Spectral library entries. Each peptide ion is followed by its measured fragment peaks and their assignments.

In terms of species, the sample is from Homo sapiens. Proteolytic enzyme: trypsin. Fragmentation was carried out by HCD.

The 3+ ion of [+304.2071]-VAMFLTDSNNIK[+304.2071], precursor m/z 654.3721
110.071 | 143
120.081 | 751 = F immonium
136.075 | 109
155.081 | 54
159.091 | 174
171.076 | 29
184.071 | 35 = internal SN-H2O
189.087 | 32 = internal TD-CO
197.128 | 58 = internal LT-H2O
200.139 | 42
202.082 | 43 = internal SN
212.067 | 35
215.139 | 50 = internal LT
217.081 | 65 = internal TD
229.093 | 40 = internal NN
230.171 | 67
233.181 | 44
243.133 | 27
261.159 | 29 = internal FL
286.102 | 32
299.099 | 54
305.215 | 132 = whole tag
316.126 | 44 = internal SNN
323.226 | 42
344.196 | 31
376.289 | 61 = a1
388.288 | 76
404.283 | 214 = b1
418.299 | 39
450.317 | 52
451.320 | 999 = y1
461.306 | 44
475.320 | 373 = b2
484.283 | 48
515.171 | 42
517.367 | 29
564.403 | 269 = y2
578.365 | 70 = a3
605.355 | 32
606.360 | 904 = b3
618.415 | 33
661.423 | 43 = y3-NH3
668.325 | 29
678.446 | 113 = y3
719.462 | 43
725.433 | 140 = a4
752.419 | 28
753.428 | 990 = b4
775.463 | 27 = y4-NH3
792.490 | 51 = y4
809.409 | 117
838.519 | 38 = a5
862.493 | 30 = y5-NH3
866.511 | 279 = b5
879.521 | 31 = y5
894.499 | 28
922.496 | 86
952.452 | 27
967.559 | 49 = b6
977.517 | 31 = y6-NH3
994.551 | 29 = y6
1038.476 | 28
1078.568 | 27 = y7-NH3
1082.584 | 58 = b7
ID confidence: high, 99%

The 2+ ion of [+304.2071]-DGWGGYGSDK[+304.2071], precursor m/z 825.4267
110.071 | 203
158.092 | 71
175.119 | 481
230.171 | 633
232.178 | 97
233.180 | 248
248.194 | 68
249.123 | 80
269.123 | 81
287.135 | 75
305.214 | 437 = whole tag
388.289 | 219
420.242 | 997 = b1
433.206 | 71
451.320 | 999 = y1
476.246 | 81
477.265 | 484 = b2
546.264 | 70
566.348 | 271 = y2
578.345 | 85
635.346 | 508 = a3
649.420 | 107
653.379 | 177 = y3
663.343 | 398 = b3
683.297 | 73
710.400 | 584 = y4
720.362 | 324 = b4
758.337 | 70
777.385 | 416 = b5
781.383 | 331
807.397 | 266
808.383 | 150
816.416 | 87 = precursor-H2O(2+)
873.465 | 222 = y5
875.514 | 66
876.517 | 119
912.457 | 292 = a6
930.484 | 361 = y6
940.449 | 442 = b6
987.507 | 584 = y7
997.468 | 181 = b7
1001.447 | 70
1073.481 | 89
1075.485 | 110
1084.498 | 147 = b8
1173.586 | 103 = y8
1199.528 | 511 = b9
1200.517 | 187
1217.539 | 139
1230.608 | 623 = y9
1345.639 | 180
1418.668 | 70
1420.676 | 159
1470.704 | 83
1471.683 | 121
1474.696 | 87
1476.698 | 105
1477.700 | 143
1487.705 | 161
1488.707 | 599
1489.703 | 814
1492.712 | 465
1493.714 | 554
1494.717 | 739
ID confidence: high, 99%

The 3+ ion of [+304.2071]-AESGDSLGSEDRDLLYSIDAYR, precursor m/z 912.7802
112.087 | 46 = R-NH3 immonium
136.075 | 270 = Y immonium
158.092 | 82 = y1-NH3
173.128 | 42
175.119 | 557 = y1
207.112 | 51 = internal AY-CO
230.171 | 100
233.182 | 38
235.107 | 43 = internal AY
305.215 | 83 = whole tag
321.155 | 108 = y2-NH3
338.181 | 60 = y2
376.252 | 116 = b1
392.191 | 45 = y3-NH3
409.219 | 999 = y3
451.322 | 174
505.294 | 99 = b2
507.220 | 50 = y4-NH3
524.246 | 78 = y4
637.327 | 44 = y5
637.386 | 56
684.352 | 40 = y11-NH3(2+)
692.863 | 329 = y11(2+)
724.361 | 187 = y6
750.377 | 143 = y12(2+)
764.373 | 268 = b5
812.372 | 137 = b13(2+)
833.396 | 56 = b6-H2O
851.404 | 136 = b6
868.917 | 68 = b14(2+)
869.406 | 55 = y7-H2O
886.924 | 47 = y15(2+)
887.423 | 246 = y7
906.779 | 72 = precursor-H2O(3+)
925.456 | 115 = b15(2+)
943.465 | 45 = y16(2+)
964.492 | 91 = b7
976.508 | 66
977.977 | 65 = y17-H2O(2+)
986.981 | 742 = y17(2+)
1000.507 | 153 = y8
1006.990 | 73 = b16(2+)
1021.506 | 40 = b8
1035.490 | 42 = y18-H2O(2+)
1050.511 | 64 = b17(2+)
1091.535 | 46
1113.591 | 301 = y9
1116.520 | 121 = y20(2+)
1164.560 | 221 = b19(2+)
1181.541 | 51
1210.598 | 51 = y10-H2O
1228.618 | 143 = y10
1252.575 | 38
1254.089 | 38
1273.089 | 47 = b21-NH3(2+)
1279.090 | 102
1287.596 | 134
1288.097 | 386
1304.097 | 40
1352.613 | 48 = b11
1384.723 | 51 = y11
1564.744 | 86
1755.821 | 55 = y15-NH3
2167.987 | 49
ID confidence: high, 99%

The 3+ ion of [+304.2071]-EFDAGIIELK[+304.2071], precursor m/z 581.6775
110.071 | 76
120.081 | 188 = F immonium
136.075 | 149
143.117 | 19
175.119 | 15
197.128 | 63
201.122 | 15
215.139 | 112 = internal IE-CO
227.101 | 15
227.752 | 25
230.171 | 80
232.178 | 19
233.181 | 23
243.133 | 87 = internal IE
244.092 | 15 = internal DAG
282.706 | 18 = y2(2+)
305.215 | 100 = whole tag
323.227 | 19
337.195 | 20
348.681 | 20
351.731 | 20
384.199 | 34
388.288 | 53
390.302 | 17
404.284 | 18
412.708 | 18
418.298 | 46
420.243 | 41
434.257 | 106 = b1
450.315 | 23
451.320 | 595 = y1
508.341 | 21
517.367 | 24
519.311 | 34
533.326 | 51
563.399 | 19
564.404 | 375 = y2
576.330 | 63
618.412 | 23
646.411 | 16
673.381 | 16
674.385 | 18
675.435 | 68 = y3-H2O
693.446 | 234 = y3
696.351 | 278 = b3
702.454 | 25
719.462 | 30
720.464 | 33
739.392 | 15 = a4
760.449 | 27
761.458 | 28
767.388 | 122 = b4
772.451 | 61
773.454 | 91
789.477 | 17
796.415 | 23 = a5
806.532 | 69 = y4
823.406 | 33
824.409 | 999 = b5
824.512 | 15
909.497 | 118 = a6
936.516 | 32
937.493 | 287 = b6
1050.580 | 20 = b7
ID confidence: high, 99%

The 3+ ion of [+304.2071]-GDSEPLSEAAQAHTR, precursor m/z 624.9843
110.071 | 81 = H immonium
175.119 | 67 = y1
183.149 | 123 = internal PL-CO
189.087 | 26 = internal SE-CO
199.071 | 22 = internal SE-H2O
200.103 | 12 = internal AQ
201.123 | 11 = internal LS
209.103 | 22 = internal AH
211.144 | 46 = internal PL
217.082 | 62 = internal SE
227.753 | 12
230.172 | 20
239.114 | 15 = internal HT
276.167 | 42 = y2
280.166 | 87 = internal PLS-H2O
288.119 | 26 = internal SEA
298.152 | 14 = y5-NH3(2+)
298.176 | 36 = internal PLS
338.168 | 43
342.183 | 15 = y6(2+)
362.237 | 20 = b1
377.700 | 11 = y7(2+)
386.694 | 18
395.700 | 45
409.208 | 16
413.226 | 54 = y3
427.218 | 13 = internal SEPL
451.322 | 29
467.235 | 13 = y4-NH3
477.265 | 122 = b2
484.262 | 97 = y4
485.738 | 11 = y9(2+)
486.751 | 12
512.210 | 13
536.302 | 18 = a3
546.286 | 67 = b3-H2O
557.229 | 11
564.296 | 165 = b3
582.360 | 21
595.294 | 30 = y5-NH3
612.320 | 92 = y5
665.344 | 158 = y6-H2O
668.262 | 15
675.328 | 58 = b4-H2O
683.357 | 188 = y6
692.335 | 30
693.339 | 999 = b4
710.421 | 15
737.367 | 20 = y7-NH3
754.394 | 195 = y7
790.391 | 25 = b5
865.425 | 20 = y8-H2O
866.409 | 16 = y8-NH3
875.480 | 23 = a6
883.436 | 113 = y8
903.475 | 55 = b6
952.458 | 32 = y9-H2O
953.445 | 44 = y9-NH3
970.468 | 374 = y9
972.488 | 45 = b7-H2O
1065.539 | 13 = y10-H2O
1066.534 | 14 = y10-NH3
1083.552 | 81 = y10
1180.603 | 48 = y11
ID confidence: high, 99%